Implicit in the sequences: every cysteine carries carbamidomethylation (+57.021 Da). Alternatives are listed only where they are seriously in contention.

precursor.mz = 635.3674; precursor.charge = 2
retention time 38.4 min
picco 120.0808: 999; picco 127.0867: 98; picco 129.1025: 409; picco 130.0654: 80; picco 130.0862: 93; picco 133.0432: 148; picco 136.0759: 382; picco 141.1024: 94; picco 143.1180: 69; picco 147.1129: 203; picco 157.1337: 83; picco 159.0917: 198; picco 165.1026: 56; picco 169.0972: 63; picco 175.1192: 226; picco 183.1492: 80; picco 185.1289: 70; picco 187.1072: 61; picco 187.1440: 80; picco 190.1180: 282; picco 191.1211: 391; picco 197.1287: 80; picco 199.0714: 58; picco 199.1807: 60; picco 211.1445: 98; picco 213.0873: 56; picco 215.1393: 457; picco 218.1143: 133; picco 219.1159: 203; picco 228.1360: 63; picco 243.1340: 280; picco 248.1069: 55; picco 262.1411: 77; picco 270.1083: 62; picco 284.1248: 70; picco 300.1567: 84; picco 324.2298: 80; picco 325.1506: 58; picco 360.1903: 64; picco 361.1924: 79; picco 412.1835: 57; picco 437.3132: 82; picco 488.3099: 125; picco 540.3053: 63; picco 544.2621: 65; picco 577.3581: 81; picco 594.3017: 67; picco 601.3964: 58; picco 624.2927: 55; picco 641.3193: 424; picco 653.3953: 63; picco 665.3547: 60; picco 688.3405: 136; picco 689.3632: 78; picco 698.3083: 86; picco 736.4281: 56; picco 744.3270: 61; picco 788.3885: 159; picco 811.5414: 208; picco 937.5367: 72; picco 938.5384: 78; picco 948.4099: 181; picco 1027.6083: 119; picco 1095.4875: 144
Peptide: LETDPLILIDK
Confidence: almost certain
Modifications: none
Elemental formula: C58H100N12O19
Monoisotopic mass: 1268.7228 Da
Share of listed intensity explained: 23%
Bonds covered: 6 of 10
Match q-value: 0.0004
Annotation: 129.1025: y1-18, 130.0862: y1-17, 147.1129: y1, 215.1393: a2, 243.1340: b2, 262.1411: y2, 488.3099: y4, 601.3964: y5, 811.5414: y7, 1027.6083: y9

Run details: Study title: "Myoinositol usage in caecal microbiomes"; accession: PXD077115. The sample originates from Gallus gallus. Culture cell pellets washed in PBS, lysed in SDS buffer, SDS-PAGE with in-gel trypsin digestion, C18 stage-tip cleanup; label-free LC-MS/MS on Orbitrap; protein-SIP analysis with Sipros4. Recorded for this sample: material: enrichment culture cell pellet from caecal digesta; treatment: 13C-labelled myo-inositol, 1 mM; dose: 1 mM; time: 8 hour incubation; medium: anaerobic minimal medium, 39 °C. Digested with trypsin. Data were collected with HCD fragmentation on Q Exactive HF.